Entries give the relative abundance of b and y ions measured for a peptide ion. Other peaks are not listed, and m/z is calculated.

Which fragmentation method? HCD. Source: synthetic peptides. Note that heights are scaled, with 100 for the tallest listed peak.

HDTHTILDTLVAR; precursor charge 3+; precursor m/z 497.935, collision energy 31
787.467 : 100 <y7>
674.383 : 85 <y6>
296.627 : 73 <b5++>
559.356 : 54 <y5>
353.169 : 23 <b6++>
345.224 : 21 <y3>
592.247 : 21 <b5>
491.200 : 20 <b4>
246.104 : 20 <b4++>
458.309 : 18 <y4>
467.225 : 18 <b8++>
900.551 : 17 <y8>
175.119 : 11 <y1>
253.093 : 8 <b2>
705.331 : 7 <b6>
409.711 : 6 <b7++>
246.156 : 6 <y2>
517.749 : 6 <b9++>
1001.599 : 5 <y9>
354.141 : 4 <b3>
677.870 : 2 <y12++>
933.442 : 2 <b8>
818.416 : 2 <b7>
569.833 : 2 <y10++>
659.344 : 1 <b12++>
280.182 : 1 <y5++>
620.356 : 1 <y11++>
1034.490 : 1 <b9>

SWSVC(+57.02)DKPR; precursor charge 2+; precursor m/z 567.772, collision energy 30
861.425 : 100 <y7>
675.324 : 38 <y5>
274.119 : 35 <b2>
431.216 : 25 <y7++>
774.393 : 21 <y6>
400.267 : 19 <y3>
272.172 : 13 <y2>
524.256 : 11 <y8++>
361.151 : 10 <b3>
515.294 : 8 <y4>
338.166 : 7 <y5++>
387.700 : 5 <y6++>
175.119 : 4 <y1>

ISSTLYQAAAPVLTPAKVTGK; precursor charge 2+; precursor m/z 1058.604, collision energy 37
700.435 : 100 <y7>
1110.688 : 54 <y11>
389.203 : 29 <b4>
801.483 : 28 <y8>
305.182 : 21 <y3>
201.123 : 19 <b2>
532.345 : 19 <y5>
1181.725 : 18 <y12>
404.250 : 17 <y4>
1323.799 : 16 <y14>
1252.762 : 15 <y13>
914.567 : 14 <y9>
204.134 : 9 <y2>
502.287 : 7 <b5>
147.113 : 5 <y1>
1451.858 : 4 <y15>
1013.635 : 3 <y10>
665.350 : 3 <b6>
864.446 : 3 <b8>
603.382 : 3 <y6>
935.483 : 2 <b9>
288.155 : 2 <b3>

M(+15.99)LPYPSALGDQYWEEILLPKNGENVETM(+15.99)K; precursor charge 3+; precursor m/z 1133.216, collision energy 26
1439.202 : 100 <y25++>
261.127 : 55 <b2>
1569.260 : 45 <y27++>
1262.604 : 45 <y11>
1255.099 : 27 <y21++>
521.243 : 24 <b4>
1311.641 : 15 <y22++>
358.180 : 14 <b3>
631.806 : 11 <y11++>
1375.689 : 11 <y12>
1390.676 : 10 <y24++>
1520.734 : 10 <y26++>
1347.160 : 10 <y23++>
1488.773 : 8 <y13>
889.449 : 7 <b8>
1169.075 : 7 <y19++>
395.196 : 6 <y3>
776.365 : 5 <b7>
1023.514 : 5 <y17++>
1226.589 : 4 <y20++>
1037.457 : 4 <y9>
737.350 : 3 <y6>
524.238 : 3 <y4>
1105.046 : 3 <y18++>
1538.698 : 2 <b13>
923.414 : 2 <y8>
688.348 : 2 <y12++>
294.148 : 1 <y2>
705.328 : 1 <b6>
1165.552 : 1 <y10>
1625.802 : 1 <y28++>
618.296 : 1 <b5>
744.890 : 1 <y13++>
1601.857 : 1 <y14>
623.307 : 1 <y5>
930.475 : 1 <y16++>
147.113 : 1 <y1>

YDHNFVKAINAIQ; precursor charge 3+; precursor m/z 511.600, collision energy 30
147.076 : 100 <y1>
776.336 : 18 <b6>
637.320 : 17 <b11++>
677.268 : 9 <b5>
601.801 : 7 <b10++>
488.238 : 6 <b8++>
416.156 : 6 <b3>
260.160 : 5 <y2>
693.862 : 5 <b12++>
544.780 : 5 <b9++>
530.199 : 5 <b4>
975.468 : 5 <b8>
1088.552 : 3 <b9>
904.431 : 3 <b7>
1273.632 : 3 <b11>
685.365 : 2 <y12++>
1202.595 : 1 <b10>
279.098 : 1 <b2>

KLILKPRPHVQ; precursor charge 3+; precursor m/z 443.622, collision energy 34
147.076 : 100 <y1>
733.410 : 57 <y6>
544.340 : 24 <y9++>
242.186 : 21 <b2>
600.882 : 18 <y10++>
487.798 : 14 <y8++>
542.361 : 14 <b9++>
861.505 : 13 <y7>
974.589 : 12 <y8>
431.256 : 12 <y7++>
246.145 : 12 <y2>
355.270 : 7 <b3>
367.209 : 5 <y6++>

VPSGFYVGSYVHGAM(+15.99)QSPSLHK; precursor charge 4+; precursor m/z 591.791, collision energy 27
581.341 : 100 <y5>
807.888 : 92 <y15++>
651.314 : 48 <b6>
784.864 : 27 <b15++>
755.697 : 23 <y21+++>
604.796 : 22 <y11++>
857.422 : 18 <y16++>
848.893 : 17 <b16++>
538.928 : 17 <y15+++>
779.378 : 16 <y14++>
197.128 : 14 <b2>
488.250 : 14 <b5>
735.862 : 12 <y13++>
668.373 : 12 <y6>
291.174 : 12 <y5++>
750.382 : 11 <b7>
147.113 : 11 <y1>
711.346 : 11 <b14++>
536.266 : 10 <y10++>
938.954 : 10 <y17++>
654.330 : 10 <y12++>
284.172 : 9 <y2>
571.951 : 7 <y16+++>
626.305 : 7 <y17+++>
807.404 : 7 <b8>
647.317 : 6 <b12++>
484.288 : 5 <y4>
334.690 : 4 <y6++>
796.431 : 4 <y7>
1040.994 : 4 <b20++>
1040.999 : 4 <y19++>
894.436 : 4 <b9>
403.533 : 3 <y11+++>

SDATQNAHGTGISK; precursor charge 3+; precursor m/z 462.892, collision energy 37
203.066 : 100 <b2>
234.145 : 82 <y2>
562.320 : 58 <y6>
699.378 : 37 <y7>
147.113 : 37 <y1>
884.458 : 22 <y9>
770.416 : 17 <y8>
350.193 : 16 <y7++>
404.250 : 14 <y4>
505.298 : 12 <y5>
557.286 : 12 <y11++>
274.103 : 10 <b3>
442.733 : 8 <y9++>
385.711 : 5 <y8++>
347.229 : 5 <y3>
506.762 : 5 <y10++>
592.805 : 4 <y12++>
1012.517 : 3 <y10>
375.151 : 1 <b4>
503.210 : 1 <b5>
688.290 : 1 <b7>
1113.565 : 1 <y11>

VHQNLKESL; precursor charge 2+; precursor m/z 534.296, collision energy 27
484.762 : 100 <y8++>
237.135 : 78 <b2>
831.457 : 47 <y7>
468.749 : 24 <b8++>
592.320 : 21 <b5>
425.233 : 19 <b7++>
219.134 : 17 <y2>
365.193 : 15 <b3>
703.398 : 15 <y6>
476.271 : 15 <y4>
720.415 : 8 <b6>
132.102 : 7 <y1>
849.458 : 7 <b7>
416.232 : 6 <y7++>
479.236 : 6 <b4>
589.356 : 5 <y5>
348.177 : 4 <y3>
110.071 : 4 <immonium H>
968.516 : 2 <y8>
936.490 : 1 <b8>
360.711 : 1 <b6++>
352.203 : 1 <y6++>
296.664 : 1 <b5++>

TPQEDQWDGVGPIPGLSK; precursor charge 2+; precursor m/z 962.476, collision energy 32
501.303 : 100 <y5>
768.461 : 22 <y8>
234.145 : 12 <y2>
924.551 : 12 <y10>
1039.578 : 7 <y11>
571.236 : 7 <b5>
1225.658 : 7 <y12>
1156.491 : 6 <b10>
1000.401 : 6 <b8>
456.209 : 6 <b4>
699.294 : 6 <b6>
404.250 : 5 <y4>
1468.743 : 5 <y14>
711.440 : 4 <y7>
911.952 : 4 <y17++>
199.108 : 3 <b2>
347.229 : 3 <y3>
327.166 : 3 <b3>
147.113 : 3 <y1>
1423.649 : 3 <b13>
885.374 : 3 <b7>
1213.512 : 3 <b11>
1597.786 : 2 <y15>
1057.422 : 2 <b9>
1353.716 : 2 <y13>
867.530 : 2 <y9>
614.387 : 1 <y6>
863.426 : 1 <y16++>
1725.844 : 1 <y16>
1310.565 : 1 <b12>
1690.807 : 1 <b16>

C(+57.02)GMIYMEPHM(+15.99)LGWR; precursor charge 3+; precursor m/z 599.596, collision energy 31
349.100 : 100 <b3>
456.729 : 82 <y7++>
218.059 : 69 <b2>
912.451 : 53 <y7>
668.302 : 51 <y10++>
408.203 : 31 <y6++>
724.844 : 23 <y11++>
586.771 : 20 <y9++>
678.339 : 19 <y5>
175.119 : 15 <y1>
418.220 : 14 <y3>
1041.493 : 14 <y8>
531.304 : 13 <y4>
1172.534 : 10 <y9>
521.250 : 9 <y8++>
815.398 : 7 <y6>
790.365 : 7 <y12++>
818.875 : 6 <y13++>
462.184 : 6 <b4>
625.247 : 4 <b5>
1335.597 : 3 <y10>
361.198 : 2 <y2>